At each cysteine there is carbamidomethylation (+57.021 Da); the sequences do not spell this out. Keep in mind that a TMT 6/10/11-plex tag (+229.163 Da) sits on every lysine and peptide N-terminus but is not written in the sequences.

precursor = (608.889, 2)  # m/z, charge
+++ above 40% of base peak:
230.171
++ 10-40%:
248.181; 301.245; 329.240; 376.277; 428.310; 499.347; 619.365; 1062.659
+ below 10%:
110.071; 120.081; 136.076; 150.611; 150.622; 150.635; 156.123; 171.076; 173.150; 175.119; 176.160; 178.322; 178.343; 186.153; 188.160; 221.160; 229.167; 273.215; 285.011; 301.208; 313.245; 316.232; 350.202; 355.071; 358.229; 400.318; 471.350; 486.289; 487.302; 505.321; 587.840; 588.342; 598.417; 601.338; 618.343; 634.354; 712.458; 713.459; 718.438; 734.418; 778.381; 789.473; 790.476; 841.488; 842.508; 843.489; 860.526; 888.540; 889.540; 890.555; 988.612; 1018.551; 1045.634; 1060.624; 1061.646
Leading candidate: VVAVNEK (0.99)
Chemical formula: C49[13C]8H99N11[15N]2O15 | Calculated monoisotopic mass: 1215.7593 Da | Intensity explained: 59% | Bonds covered: 6 of 6 | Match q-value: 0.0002 | Protein: Titin (TTN, Q8WZ42) | Location: 24130-24136 | Measured neutral mass: 1215.763 Da | Residues the ladder does not order: none
Assigned peaks: 230.171 (tag ion), 301.245 (a1), 329.240 (b1), 376.277 (y1), 400.318 (a2), 428.310 (b2), 471.350 (a3), 499.347 (b3), 505.321 (y2), 598.417 (b4), 619.365 (y3), 712.458 (b5), 718.438 (y4), 789.473 (y5), 888.540 (y6)

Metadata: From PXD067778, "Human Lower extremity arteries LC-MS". Species sampled: Homo sapiens. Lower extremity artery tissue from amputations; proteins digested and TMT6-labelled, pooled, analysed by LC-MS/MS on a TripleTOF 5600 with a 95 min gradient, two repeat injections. Recorded for this sample: material: lower extremity artery. The enzyme used for digestion was trypsin. Fragment spectra were generated by HCD and measured on TripleTOF 5600.